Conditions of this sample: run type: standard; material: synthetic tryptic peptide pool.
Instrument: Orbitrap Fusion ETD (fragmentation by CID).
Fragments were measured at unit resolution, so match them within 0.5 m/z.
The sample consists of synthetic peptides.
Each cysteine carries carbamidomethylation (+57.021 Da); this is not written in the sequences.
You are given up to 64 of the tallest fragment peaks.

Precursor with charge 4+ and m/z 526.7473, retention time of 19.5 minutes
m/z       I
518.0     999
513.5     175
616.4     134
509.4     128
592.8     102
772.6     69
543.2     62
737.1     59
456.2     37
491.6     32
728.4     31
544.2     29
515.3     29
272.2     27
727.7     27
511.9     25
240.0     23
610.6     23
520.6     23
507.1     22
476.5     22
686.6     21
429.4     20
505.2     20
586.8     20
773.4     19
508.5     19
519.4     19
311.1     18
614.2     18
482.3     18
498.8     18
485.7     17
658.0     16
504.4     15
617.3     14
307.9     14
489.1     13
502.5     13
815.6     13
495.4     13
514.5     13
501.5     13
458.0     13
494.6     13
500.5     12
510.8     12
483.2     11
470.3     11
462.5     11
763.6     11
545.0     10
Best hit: EQAGRGPNQSHGIGTASWNH, 0.98
Modified residues: none
Molecular formula: C87H130N32O30
Error: -1.4 ppm
Intensity explained: 22%
Bonds covered: 5 of 19
Observed mass: 2102.960 Da
Explained peaks:
240.0 → b_2-H2O
456.2 → y_3
513.5 → b_10^2+
543.2 → y_4
544.2 → y_4 iso1
592.8 → y_17^3+
616.4 → y_18^3+